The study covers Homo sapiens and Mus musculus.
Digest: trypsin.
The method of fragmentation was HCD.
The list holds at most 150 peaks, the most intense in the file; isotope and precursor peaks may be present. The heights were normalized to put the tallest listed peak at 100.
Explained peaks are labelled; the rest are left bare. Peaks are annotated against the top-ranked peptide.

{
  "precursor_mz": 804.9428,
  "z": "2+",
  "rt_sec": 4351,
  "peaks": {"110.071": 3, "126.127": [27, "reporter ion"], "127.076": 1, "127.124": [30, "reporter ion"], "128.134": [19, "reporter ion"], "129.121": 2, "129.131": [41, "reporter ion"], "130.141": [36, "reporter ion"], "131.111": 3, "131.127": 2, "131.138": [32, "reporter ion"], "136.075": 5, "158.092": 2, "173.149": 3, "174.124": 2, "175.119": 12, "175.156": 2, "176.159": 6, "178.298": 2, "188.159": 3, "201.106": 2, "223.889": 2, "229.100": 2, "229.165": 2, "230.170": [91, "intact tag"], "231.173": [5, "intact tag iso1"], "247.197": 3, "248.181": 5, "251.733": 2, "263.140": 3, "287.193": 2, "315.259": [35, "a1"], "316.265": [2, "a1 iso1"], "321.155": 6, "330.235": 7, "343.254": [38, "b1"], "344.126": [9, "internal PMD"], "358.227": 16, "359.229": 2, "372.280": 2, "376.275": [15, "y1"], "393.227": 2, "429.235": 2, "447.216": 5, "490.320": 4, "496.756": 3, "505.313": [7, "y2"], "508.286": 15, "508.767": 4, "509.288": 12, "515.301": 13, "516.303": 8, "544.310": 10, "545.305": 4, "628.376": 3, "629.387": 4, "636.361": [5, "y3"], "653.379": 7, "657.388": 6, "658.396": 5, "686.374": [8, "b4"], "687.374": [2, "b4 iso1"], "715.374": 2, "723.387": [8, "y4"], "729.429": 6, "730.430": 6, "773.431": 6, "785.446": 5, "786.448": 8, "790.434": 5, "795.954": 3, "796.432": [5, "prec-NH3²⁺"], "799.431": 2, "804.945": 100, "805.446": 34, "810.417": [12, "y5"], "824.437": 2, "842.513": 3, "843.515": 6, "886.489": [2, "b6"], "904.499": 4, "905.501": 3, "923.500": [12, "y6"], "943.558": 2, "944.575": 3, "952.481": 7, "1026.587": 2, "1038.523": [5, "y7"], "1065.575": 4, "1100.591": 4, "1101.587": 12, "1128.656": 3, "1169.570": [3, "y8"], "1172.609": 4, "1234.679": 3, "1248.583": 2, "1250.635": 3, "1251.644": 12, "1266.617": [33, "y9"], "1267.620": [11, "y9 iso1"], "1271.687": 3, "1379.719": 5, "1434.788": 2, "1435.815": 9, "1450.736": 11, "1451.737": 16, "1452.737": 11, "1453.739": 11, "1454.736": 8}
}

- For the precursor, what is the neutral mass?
  The m/z less the proton mass (1.00728), all multiplied by 2, is 1607.871 Da.

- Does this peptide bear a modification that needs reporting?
  Affirmative: a TMT 6/10/11-plex tag on the N-terminus and a TMT 6/10/11-plex tag on K10.

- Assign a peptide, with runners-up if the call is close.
  1) [TMT6plex]-IPMDISSMEK[TMT6plex]	near certain
Likely interfering peptide: [TMT6plex]-QWIQISDAVYR [z=2] - y1 175.119, y4 508.286, b2 544.310, b3 657.388, b4 785.446, b7 1100.591